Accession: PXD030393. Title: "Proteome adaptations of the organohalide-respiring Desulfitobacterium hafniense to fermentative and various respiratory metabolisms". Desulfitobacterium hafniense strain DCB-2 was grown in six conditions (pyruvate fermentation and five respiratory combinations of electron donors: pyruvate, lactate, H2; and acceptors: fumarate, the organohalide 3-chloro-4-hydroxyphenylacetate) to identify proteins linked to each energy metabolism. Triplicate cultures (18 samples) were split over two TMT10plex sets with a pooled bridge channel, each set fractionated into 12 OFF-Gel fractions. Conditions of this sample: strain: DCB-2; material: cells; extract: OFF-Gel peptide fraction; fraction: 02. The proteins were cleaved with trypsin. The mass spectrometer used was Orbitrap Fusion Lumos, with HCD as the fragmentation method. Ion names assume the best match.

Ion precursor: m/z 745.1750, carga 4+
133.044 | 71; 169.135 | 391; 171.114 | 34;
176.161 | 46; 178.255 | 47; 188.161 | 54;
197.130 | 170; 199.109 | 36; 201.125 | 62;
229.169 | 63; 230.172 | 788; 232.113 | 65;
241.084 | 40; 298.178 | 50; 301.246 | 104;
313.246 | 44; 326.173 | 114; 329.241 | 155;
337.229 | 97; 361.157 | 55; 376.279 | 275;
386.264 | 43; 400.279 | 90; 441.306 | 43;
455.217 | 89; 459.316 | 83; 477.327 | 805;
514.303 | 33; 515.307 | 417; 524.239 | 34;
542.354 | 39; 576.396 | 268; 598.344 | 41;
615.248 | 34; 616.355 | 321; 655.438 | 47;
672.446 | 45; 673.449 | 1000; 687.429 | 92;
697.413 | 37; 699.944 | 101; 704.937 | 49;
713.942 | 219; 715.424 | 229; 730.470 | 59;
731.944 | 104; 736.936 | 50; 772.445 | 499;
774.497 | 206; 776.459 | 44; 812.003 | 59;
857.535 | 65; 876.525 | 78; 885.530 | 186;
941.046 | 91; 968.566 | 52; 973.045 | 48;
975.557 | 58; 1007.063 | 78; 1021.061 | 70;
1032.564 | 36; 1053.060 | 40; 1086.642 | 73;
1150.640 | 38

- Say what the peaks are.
  376.279 (y1 +K[+229.1629]), 477.327 (y2 +T), 576.396 (y3 +V), 673.449 (y4 +P), 337.229 (y4++), 774.497 (y5 +T), 329.241 (b1 +[+229.1629]-V), 400.279 (b2 +A), 515.307 (b3 +D), 616.355 (b4 +T), 715.424 (b5 +V), 772.445 (b6 +G), 885.530 (b7 +L), 1032.564 (b8 +M[+15.9949]), 973.045 (b14++), 1053.060 (b15++ +C[+57.0215]), 459.316 (y2-H2O), 655.438 (y4-H2O), 598.344 (b4-H2O), 697.413 (b5-H2O), 968.566 (b8-CH4SO), 736.936 (b10-H2O++), 301.246 (a1), 687.429 (a5), 857.535 (a7), 169.135 (int(PV-CO)), 171.114 (int(GL)), 197.130 (int(PV)), 199.109 (int(TP)), 201.125 (int(TV)), 298.178 (int(VTP)), 326.173 (int(PVE)), 361.157 (int(C[+57.0215]VT)), 455.217 (int(PVEE)), 615.248 (int(PVEEC[+57.0215])), 133.044 (imm C(cam)), 230.172 (intact tag)

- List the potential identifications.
  - [+229.1629]-VADTVGLM[+15.9949]TK[+229.1629]PVEEC[+57.0215]VTPVTK[+229.1629]	probable, 95%

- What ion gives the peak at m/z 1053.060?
  Ion: b15++. m/z: 1053.060. Corresponds to the first 15 residues (VADTVGLMTKPVEEC), charge 2+.

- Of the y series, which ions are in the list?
  y1, y2, y3, y4 and y5.

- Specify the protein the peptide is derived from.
  3-chloro-4-hydroxyphenylacetate reductive dehalogenase (cprA, P81594), residues 189 to 209.

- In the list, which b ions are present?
  b1, b2, b3, b4, b5, b6, b7, b8, b14 and b15.